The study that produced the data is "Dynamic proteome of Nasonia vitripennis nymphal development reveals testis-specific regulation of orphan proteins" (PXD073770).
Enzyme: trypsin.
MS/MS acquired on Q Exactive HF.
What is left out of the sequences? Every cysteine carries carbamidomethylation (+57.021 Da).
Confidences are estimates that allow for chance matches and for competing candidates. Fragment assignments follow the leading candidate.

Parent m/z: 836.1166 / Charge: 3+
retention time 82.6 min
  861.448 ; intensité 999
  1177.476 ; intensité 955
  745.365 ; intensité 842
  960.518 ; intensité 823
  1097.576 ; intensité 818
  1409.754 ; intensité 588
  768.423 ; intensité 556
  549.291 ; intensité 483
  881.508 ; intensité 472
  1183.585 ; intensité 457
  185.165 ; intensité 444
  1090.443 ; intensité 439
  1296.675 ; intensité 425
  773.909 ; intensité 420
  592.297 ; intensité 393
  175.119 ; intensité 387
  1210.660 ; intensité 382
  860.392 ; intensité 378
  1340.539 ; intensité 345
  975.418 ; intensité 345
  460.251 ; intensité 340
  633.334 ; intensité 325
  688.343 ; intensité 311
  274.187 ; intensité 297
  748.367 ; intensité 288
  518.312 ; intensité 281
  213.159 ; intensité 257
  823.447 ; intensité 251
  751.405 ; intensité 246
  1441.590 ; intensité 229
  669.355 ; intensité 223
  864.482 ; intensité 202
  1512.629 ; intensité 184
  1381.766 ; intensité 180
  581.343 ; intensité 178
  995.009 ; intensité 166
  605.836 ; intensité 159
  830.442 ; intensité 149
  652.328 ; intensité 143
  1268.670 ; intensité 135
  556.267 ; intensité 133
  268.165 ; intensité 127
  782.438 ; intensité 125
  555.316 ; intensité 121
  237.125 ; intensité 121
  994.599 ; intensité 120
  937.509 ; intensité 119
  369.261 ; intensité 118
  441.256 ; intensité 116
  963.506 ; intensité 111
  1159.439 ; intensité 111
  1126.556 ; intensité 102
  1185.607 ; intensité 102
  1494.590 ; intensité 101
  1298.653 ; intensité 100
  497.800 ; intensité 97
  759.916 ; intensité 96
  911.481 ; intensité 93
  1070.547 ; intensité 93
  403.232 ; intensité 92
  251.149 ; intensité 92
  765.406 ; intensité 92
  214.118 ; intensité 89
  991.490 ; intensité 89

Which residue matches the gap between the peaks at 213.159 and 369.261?
Measured gap 156.102 versus residue mass 156.101: a match to arginine (R).

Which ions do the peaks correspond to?
175.119 [y1], 518.312 [y4], 633.334 [y5], 748.367 [y6], 861.448 [y7], 960.518 [y8], 1097.576 [y9], 549.291 [y9 2+], 1210.660 [y10], 605.836 [y10 2+], 963.506 [y17 2+], 213.159 [b2], 369.261 [b3], 581.343 [b5], 911.481 [b8], 1126.556 [b10], 1183.585 [b11], 592.297 [b11 2+], 1296.675 [b12], 1409.754 [b13], 773.909 [b14 2+], 823.447 [b15 2+], 937.509 [b17 2+], 995.009 [b18 2+], 251.149 [y4-NH3 2+], 765.406 [b14-NH3 2+], 185.165 [a2], 1268.670 [a12], 1381.766 [a13], 830.442 [p-NH3 3+]

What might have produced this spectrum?
1. VIRPDVACTNGIIHVIDDVMLR 99%
Another precursor seems to contribute: IVENVNVIIATYSDDDGPMGEVR [z=3] - 274.187 [y2], 403.232 [y3], 460.251 [y4], 555.316 [b5], 669.355 [b6], 688.343 [y6], 745.365 [y7], 768.423 [b7], 860.392 [y8], 881.508 [b8], 975.418 [y9], 994.599 [b9], 1090.443 [y10], 1177.476 [y11], 1340.539 [y12], 1441.590 [y13], 1512.629 [y14]